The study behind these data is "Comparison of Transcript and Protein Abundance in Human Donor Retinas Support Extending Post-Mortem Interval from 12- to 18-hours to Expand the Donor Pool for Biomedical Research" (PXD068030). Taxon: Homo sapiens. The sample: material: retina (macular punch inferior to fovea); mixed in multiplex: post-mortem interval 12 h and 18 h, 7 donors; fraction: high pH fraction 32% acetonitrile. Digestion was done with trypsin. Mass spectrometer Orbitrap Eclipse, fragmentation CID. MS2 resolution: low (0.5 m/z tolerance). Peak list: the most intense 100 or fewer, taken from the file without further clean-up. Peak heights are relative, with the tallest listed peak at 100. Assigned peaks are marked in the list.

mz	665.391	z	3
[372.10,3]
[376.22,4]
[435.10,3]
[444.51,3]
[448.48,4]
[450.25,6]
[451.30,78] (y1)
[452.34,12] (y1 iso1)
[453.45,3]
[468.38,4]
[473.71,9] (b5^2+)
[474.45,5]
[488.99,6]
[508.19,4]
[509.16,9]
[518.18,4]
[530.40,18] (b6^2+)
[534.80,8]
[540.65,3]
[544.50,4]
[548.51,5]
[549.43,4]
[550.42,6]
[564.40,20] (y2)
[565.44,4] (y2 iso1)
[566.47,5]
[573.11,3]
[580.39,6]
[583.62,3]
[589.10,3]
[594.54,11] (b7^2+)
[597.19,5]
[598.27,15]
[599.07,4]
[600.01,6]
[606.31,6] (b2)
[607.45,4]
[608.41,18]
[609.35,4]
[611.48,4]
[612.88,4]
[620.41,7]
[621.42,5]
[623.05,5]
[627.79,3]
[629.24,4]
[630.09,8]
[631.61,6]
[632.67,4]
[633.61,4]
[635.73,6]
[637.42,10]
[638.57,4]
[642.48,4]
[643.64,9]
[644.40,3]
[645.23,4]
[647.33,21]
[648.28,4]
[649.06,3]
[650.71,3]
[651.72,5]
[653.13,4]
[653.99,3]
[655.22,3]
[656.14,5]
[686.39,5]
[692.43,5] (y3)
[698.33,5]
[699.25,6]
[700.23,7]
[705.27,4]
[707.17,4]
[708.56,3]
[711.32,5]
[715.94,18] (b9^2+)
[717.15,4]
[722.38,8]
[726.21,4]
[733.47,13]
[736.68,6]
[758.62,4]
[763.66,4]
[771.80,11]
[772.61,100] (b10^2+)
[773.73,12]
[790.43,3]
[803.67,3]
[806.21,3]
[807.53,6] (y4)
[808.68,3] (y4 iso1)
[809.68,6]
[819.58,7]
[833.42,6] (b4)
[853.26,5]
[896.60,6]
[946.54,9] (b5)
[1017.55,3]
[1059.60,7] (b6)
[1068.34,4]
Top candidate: (+304.21)-DWVQILQDQIK(+304.21)
Est. probability: 99%
Calculated monoisotopic mass: 1993.1494 Da
Share of listed intensity explained: 41%
Backbone bonds with an ion: 8 of 10
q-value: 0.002
Organism: Homo sapiens